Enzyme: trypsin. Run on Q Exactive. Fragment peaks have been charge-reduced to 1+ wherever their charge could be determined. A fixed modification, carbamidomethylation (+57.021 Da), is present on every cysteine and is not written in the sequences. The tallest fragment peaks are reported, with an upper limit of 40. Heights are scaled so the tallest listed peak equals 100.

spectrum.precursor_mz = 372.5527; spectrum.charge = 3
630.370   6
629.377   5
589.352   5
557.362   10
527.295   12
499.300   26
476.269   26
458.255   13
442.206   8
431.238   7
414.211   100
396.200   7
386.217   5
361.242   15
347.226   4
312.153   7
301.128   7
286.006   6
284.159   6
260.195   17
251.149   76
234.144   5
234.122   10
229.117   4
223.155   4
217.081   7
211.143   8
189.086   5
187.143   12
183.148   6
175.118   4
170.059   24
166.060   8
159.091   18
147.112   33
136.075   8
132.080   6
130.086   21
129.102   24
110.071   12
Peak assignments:
y(1) +K 147.112
y(2) +L 260.195
y(3) +T 361.242
y(4) +D 476.269
y(5) +L 589.352
b(2) +LH 251.149
b(3) +Y 414.211
b(4) +I 527.295
y(1)-H2O 129.102
y(1)-NH3 130.086
y(4)-H2O 458.255
b(3)-H2O 396.200
a(2) 223.155
a(3) 386.217
a(4) 499.300
internal-DT-CO 189.086
internal-DT 217.081
internal-LD 229.117
internal-HY 301.128
imm(H) 110.071
imm(Y) 136.075
Assignment: LHYILDTLK
Certainty: very high
PTMs: none
Chemical formula: C53H86N12O14
Backbone bonds with an ion: 7 of 8
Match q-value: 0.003
Measured neutral mass: 1114.636 Da
Order taken from the database: L1-H2